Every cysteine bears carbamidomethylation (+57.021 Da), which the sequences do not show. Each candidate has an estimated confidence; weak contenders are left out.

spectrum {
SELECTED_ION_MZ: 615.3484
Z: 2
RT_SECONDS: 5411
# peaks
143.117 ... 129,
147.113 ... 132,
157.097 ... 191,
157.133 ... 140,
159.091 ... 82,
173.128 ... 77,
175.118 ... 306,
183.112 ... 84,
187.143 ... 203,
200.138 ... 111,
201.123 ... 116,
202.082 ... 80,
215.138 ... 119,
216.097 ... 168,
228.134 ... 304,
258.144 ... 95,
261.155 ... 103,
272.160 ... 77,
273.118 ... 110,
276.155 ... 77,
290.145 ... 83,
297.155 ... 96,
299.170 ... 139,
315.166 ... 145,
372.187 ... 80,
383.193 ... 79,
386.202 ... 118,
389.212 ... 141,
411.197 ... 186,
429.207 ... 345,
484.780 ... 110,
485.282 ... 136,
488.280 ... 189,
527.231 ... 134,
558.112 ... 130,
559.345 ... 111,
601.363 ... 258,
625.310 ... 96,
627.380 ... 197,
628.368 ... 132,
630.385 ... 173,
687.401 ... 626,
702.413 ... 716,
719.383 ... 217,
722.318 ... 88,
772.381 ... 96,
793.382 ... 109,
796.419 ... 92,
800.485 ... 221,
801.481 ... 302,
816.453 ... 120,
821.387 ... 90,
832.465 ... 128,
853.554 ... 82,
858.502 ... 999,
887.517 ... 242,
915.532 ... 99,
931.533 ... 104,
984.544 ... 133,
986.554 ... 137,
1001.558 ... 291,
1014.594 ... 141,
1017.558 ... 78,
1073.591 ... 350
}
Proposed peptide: (+43.01)-LSQGVTLVVDR (prob. 99%)
Modified residues: carbamylation on the N-terminus
Elemental formula: C52H92N16O18
Error: +3.8 ppm
Intensity explained: 49%
Protein: Thymidylate kinase (DTYMK, P23919)
Location: 87-97
Protein's organism: Homo sapiens
Precursor neutral mass: 1228.682 Da
Labelled peaks: 858.502 y8 | 702.413 y6 | 1073.591 y10 | 429.207 b4 | 175.118 y1 | 801.481 y7 | 601.363 y5 | 187.143 int TL-CO | 157.097 b1 | 488.280 y4 | 411.197 b4-H2O | 216.097 int SQ | 389.212 y3 | 986.554 y9 | 215.138 int TL | 386.202 int QGVT | 201.123 int VT | 484.780 y9-H2O^2 | 273.118 y2-NH3 | 258.144 int GVT | 183.112 int VT-H2O | 290.145 y2 | 372.187 b3 | 173.128 int VT-CO

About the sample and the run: Material from Homo sapiens was analysed. Conditions of this sample: strain: NB4; material: cells; medium: RPMI-1640; method: label-free nanoLC-MS/MS, Q Exactive, Top10 HCD. Proteolysis was carried out with trypsin. Frag. method: HCD.